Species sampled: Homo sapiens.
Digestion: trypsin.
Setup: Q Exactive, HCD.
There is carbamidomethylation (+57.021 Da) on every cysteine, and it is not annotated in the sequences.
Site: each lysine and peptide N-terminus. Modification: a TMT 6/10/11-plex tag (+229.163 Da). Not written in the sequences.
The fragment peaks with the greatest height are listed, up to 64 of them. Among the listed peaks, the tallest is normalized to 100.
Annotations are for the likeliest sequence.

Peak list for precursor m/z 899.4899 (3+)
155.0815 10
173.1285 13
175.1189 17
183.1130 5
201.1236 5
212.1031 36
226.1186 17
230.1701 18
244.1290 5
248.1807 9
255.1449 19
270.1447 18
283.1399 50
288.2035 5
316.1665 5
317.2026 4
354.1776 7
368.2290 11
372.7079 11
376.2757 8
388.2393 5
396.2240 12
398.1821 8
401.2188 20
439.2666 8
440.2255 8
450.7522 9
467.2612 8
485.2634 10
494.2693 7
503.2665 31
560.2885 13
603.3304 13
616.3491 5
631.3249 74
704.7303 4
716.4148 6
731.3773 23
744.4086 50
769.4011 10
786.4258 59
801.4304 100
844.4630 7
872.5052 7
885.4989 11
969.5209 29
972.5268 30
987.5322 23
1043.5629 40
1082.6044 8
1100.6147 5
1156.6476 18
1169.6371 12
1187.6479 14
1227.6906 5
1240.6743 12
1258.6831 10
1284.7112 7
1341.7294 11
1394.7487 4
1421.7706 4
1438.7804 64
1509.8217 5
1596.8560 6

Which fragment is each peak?
175.1189 → y1+
288.2035 → y2+
786.4258 → y6+
885.4989 → y7+
972.5268 → y8+
1043.5629 → y9+
1156.6476 → y10+
1227.6906 → y11+
1284.7112 → y12+
1341.7294 → y13+
1438.7804 → y14+
1509.8217 → y15+
1596.8560 → y16+
317.2026 → b1+
388.2393 → b2+
503.2665 → b3+
560.2885 → b4+
631.3249 → b5+
744.4086 → b6+
801.4304 → b7+
987.5322 → b9+
1100.6147 → b10+
1187.6479 → b11+
1258.6831 → b12+
769.4011 → y6-NH3+
969.5209 → b9-H2O+
1082.6044 → b10-H2O+
1169.6371 → b11-H2O+
1240.6743 → b12-H2O+
1394.7487 → b14-H2O+
603.3304 → a5+
716.4148 → a6+
155.0815 → int(PG)
173.1285 → int(SI-CO)
183.1130 → int(SI-H2O)
201.1236 → int(SI)
212.1031 → int(PN)
226.1186 → int(APG)
244.1290 → int(GVS)
283.1399 → int(APGG)
396.2240 → int(PGGAI)
398.1821 → int(PNW)
401.2188 → int(WTL)
467.2612 → int(PGGAIA)
230.1701 → cleaved tag

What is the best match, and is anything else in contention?
SADGALGVSISAPGGAIASVPNWTLR
Estimated probability: 99%
Could also be: n/a